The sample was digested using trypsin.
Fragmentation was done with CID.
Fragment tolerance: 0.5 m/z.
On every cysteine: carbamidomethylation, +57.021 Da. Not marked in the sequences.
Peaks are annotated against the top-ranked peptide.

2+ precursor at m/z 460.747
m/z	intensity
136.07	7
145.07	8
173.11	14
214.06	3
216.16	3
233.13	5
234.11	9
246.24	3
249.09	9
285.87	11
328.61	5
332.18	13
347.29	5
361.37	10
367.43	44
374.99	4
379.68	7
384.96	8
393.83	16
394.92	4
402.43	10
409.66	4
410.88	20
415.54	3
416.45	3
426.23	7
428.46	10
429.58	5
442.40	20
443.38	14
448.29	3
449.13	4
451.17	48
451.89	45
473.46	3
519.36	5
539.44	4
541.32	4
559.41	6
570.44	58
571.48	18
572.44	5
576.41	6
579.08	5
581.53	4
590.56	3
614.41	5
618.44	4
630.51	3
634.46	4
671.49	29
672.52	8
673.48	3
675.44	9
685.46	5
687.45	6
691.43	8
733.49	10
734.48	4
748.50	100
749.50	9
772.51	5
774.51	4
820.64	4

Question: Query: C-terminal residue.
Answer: Lysine (K).

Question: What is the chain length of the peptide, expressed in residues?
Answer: The peptide is 10 residues long.

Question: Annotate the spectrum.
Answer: y2 +VK = 246.24, y3 +T = 347.29, y6 +GMV = 634.46, y7 +G = 691.43, y8 +G = 748.50, b2 +TA = 173.11, b8 = 675.44, b9 +V = 774.51, y4-H2O = 428.46, y5-H2O = 559.41, a2 = 145.07, prec-H2O++ = 451.89, y8 isotope = 749.50

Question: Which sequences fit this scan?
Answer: TAGGGMVTVK
ID confidence: high

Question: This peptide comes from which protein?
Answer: Nucleoid-associated protein YaaK (yaaK, P24281), residues 37 to 46.

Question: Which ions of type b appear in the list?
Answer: b2, b8 and b9.

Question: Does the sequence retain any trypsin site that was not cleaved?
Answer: None were missed.